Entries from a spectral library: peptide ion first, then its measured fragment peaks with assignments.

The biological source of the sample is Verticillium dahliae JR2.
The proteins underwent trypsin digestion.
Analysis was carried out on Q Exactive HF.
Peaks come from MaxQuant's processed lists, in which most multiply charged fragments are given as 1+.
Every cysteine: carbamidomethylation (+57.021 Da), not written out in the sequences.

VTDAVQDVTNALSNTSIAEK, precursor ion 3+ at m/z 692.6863
147.11 / 9 [y1]
157.13 / 6 [int AL-CO]
158.09 / 5
173.13 / 27 [a2]
183.11 / 5 [b2-H2O]
185.13 / 4 [int AL]
187.07 / 5 [int DA]
187.11 / 6
198.09 / 5 [int TN-H2O]
201.12 / 27 [b2]
202.08 / 4 [int SN]
216.10 / 17 [int TN]
217.08 / 5 [int TD]
228.13 / 5 [int VQ]
240.13 / 4
244.09 / 9 [int QD]
258.15 / 9 [y2-H2O]
276.16 / 5 [y2]
285.12 / 4
286.14 / 8 [int DAV]
287.13 / 10 [int TNA]
288.12 / 12 [int TDA]
298.14 / 13 [b3-H2O]
299.17 / 5 [int AVQ]
316.15 / 18 [b3]
343.16 / 11 [int VQD]
347.19 / 33 [y3]
355.20 / 4
359.19 / 8 [a4]
369.18 / 4 [b4-H2O]
372.15 / 6
387.19 / 38 [b4]
414.20 / 4 [int DAVQ]
426.20 / 5
444.21 / 4 [int QDVT]
458.26 / 7 [a5]
460.28 / 12 [y4]
485.23 / 5
486.26 / 21 [b5]
501.23 / 7
540.24 / 4
547.31 / 16 [y5]
556.28 / 6
612.26 / 8
614.31 / 6 [b6]
629.28 / 7
648.36 / 11 [y6]
711.32 / 8 [b7-H2O]
728.35 / 5
729.34 / 25 [b7]
762.40 / 31 [y7]
828.40 / 10 [b8]
831.42 / 6 [y8-H2O]
832.41 / 9 [y8-NH3]
849.43 / 100 [y8]
911.44 / 6 [b9-H2O]
914.42 / 7
944.50 / 6 [y9-H2O]
962.52 / 34 [y9]
1015.48 / 4
1033.56 / 8 [y10]
1114.53 / 13 [b11]
1147.59 / 8 [y11]
1248.64 / 7 [y12]
How sure: 99%

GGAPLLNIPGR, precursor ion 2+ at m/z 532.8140
86.10 / 38 [imm(L/I)]
89.06 / 8
113.09 / 9
113.73 / 8
133.09 / 26
136.08 / 12
141.07 / 9
153.05 / 14
173.13 / 7
175.12 / 15 [y1]
183.15 / 90 [int PL-CO]
211.14 / 53 [int PL]
221.08 / 27
222.44 / 17
225.04 / 12
228.14 / 8 [int LN]
239.09 / 31
255.14 / 9
270.80 / 9
299.06 / 14
312.17 / 11 [y3-NH3]
323.55 / 6
324.22 / 9 [int PLL]
329.19 / 65 [y3]
396.22 / 9 [b5]
438.27 / 10 [int PLLN]
442.28 / 11 [y4]
483.25 / 8
556.32 / 41 [y5]
669.40 / 100 [y6]
782.49 / 36 [y7]
798.64 / 9
879.53 / 10 [y8]
925.64 / 8
How sure: 99%

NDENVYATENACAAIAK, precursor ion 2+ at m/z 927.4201
129.10 / 9 [y1-H2O]
130.09 / 4 [y1-NH3]
136.08 / 5 [imm(Y)]
147.11 / 12 [y1]
184.07 / 4
185.06 / 3
186.12 / 8 [int NV-CO]
200.14 / 3 [y2-H2O]
202.08 / 10 [a2]
212.07 / 3 [b2-H2O]
213.05 / 5 [b2-NH3]
214.12 / 9 [int NV]
218.15 / 24 [y2]
222.68 / 8
226.08 / 10 [int EN-H2O]
230.08 / 61 [b2]
244.09 / 16 [int EN]
245.08 / 5 [int DE]
280.13 / 3
303.11 / 8 [int ACA]
324.08 / 4
331.23 / 14 [y3]
341.11 / 13 [b3-H2O]
342.09 / 11 [b3-NH3]
343.16 / 4 [int ENV]
359.12 / 56 [b3]
369.11 / 4
374.15 / 3 [int ACAA]
377.18 / 3 [int NVY]
402.27 / 12 [y4]
413.17 / 10
438.13 / 4
439.11 / 3
445.16 / 4
455.15 / 9 [b4-H2O]
456.14 / 15 [b4-NH3]
473.16 / 56 [b4]
473.31 / 11 [y5]
487.22 / 4
488.19 / 4
510.19 / 3
527.21 / 17
544.24 / 8 [a5]
554.22 / 4 [b5-H2O]
555.20 / 21 [b5-NH3]
572.23 / 49 [b5]
633.34 / 17 [y6]
690.27 / 3
701.25 / 4
704.37 / 5 [y7]
718.27 / 8 [b6-NH3]
789.31 / 4 [b7-NH3]
818.42 / 15 [y8]
935.36 / 3
947.46 / 17 [y9]
952.38 / 4
1048.51 / 31 [y10]
1049.50 / 9
1119.55 / 53 [y11]
1282.61 / 100 [y12]
1381.69 / 5 [y13]
1382.67 / 4
1495.72 / 6 [y14]
1579.89 / 7
How sure: 99%